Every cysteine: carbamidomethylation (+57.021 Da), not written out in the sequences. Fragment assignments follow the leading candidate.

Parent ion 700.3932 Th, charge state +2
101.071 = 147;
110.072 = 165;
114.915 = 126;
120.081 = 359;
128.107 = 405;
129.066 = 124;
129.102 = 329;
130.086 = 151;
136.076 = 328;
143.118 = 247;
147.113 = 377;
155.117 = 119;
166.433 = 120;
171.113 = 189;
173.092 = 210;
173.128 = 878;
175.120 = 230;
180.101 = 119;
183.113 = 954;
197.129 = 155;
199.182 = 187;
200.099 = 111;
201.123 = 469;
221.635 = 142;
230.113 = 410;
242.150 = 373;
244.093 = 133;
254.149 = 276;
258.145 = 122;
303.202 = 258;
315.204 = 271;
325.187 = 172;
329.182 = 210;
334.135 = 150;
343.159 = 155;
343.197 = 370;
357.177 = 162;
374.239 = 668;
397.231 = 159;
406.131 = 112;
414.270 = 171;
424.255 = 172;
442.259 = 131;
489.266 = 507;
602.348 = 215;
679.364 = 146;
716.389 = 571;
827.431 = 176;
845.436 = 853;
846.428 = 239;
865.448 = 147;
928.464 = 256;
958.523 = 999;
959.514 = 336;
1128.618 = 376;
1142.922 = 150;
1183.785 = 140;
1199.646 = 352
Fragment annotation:
958.523 → y9
183.113 → b2-H2O
173.128 → a2
845.436 → y8
374.239 → y4
716.389 → y7
489.266 → y5
201.123 → b2
230.113 → internal TAG
147.113 → y1
1128.618 → y11
242.150 → internal AGL
343.197 → internal TAGL
1199.646 → y12
129.102 → y1-H2O
254.149 → b3-H2O
303.202 → y3
143.118 → internal GL-CO
602.348 → y6
173.092 → internal TA
329.182 → b4
171.113 → internal GL
827.431 → y8-H2O
424.255 → b5-H2O
414.270 → a5
357.177 → internal LEN
343.159 → internal NLD
130.086 → y1-NH3
101.071 → internal AG-CO
244.093 → internal EN
442.259 → b5
129.066 → internal AG
Peptide candidates:
1) VTAGLLENLDAGVK | confident, 99%
Modifications: none
Formula: C61H106N16O21
Precursor error: +0.0 ppm
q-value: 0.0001
Observed mass: 1398.772 Da
Stretches of unproven order: V1-T2, G12-V13

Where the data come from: Proteolysis was carried out with trypsin. Spectra from Q Exactive, fragmentation method HCD.